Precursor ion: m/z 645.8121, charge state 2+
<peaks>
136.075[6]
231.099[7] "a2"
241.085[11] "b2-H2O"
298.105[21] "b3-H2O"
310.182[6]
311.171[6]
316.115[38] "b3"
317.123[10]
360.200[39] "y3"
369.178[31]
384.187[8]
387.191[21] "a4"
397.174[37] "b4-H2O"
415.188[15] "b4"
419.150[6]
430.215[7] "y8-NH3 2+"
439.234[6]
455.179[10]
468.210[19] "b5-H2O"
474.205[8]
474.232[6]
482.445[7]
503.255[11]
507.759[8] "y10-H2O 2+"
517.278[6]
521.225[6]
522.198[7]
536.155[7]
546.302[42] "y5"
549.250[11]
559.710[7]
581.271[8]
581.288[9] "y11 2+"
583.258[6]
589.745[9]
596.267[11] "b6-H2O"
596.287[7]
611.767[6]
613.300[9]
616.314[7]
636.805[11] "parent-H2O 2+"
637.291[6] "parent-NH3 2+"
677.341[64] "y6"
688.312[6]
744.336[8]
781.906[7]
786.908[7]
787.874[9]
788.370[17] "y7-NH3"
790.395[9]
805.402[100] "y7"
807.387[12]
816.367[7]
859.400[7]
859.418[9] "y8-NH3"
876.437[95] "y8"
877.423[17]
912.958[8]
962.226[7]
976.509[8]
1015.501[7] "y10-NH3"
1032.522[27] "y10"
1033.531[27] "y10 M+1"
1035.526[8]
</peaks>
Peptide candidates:
- EEGVAQMSVGQR [99%]
Calculated monoisotopic mass: 1289.6034 Da
Intensity explained: 66%
Cleavages seen: 8 of 11
Taxon: Homo sapiens
Precursor neutral mass: 1289.610 Da
Order not shown by the fragments: S8-V9, G10-R12

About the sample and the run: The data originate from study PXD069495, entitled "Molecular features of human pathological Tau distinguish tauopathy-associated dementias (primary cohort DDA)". In terms of species, the sample is from Homo sapiens. Sample details: material: cerebral cortex; clinical group: Alzheimer disease; extract: sarkosyl-insoluble fraction. The proteins underwent trypsin digestion. The instrument was timsTOF Pro.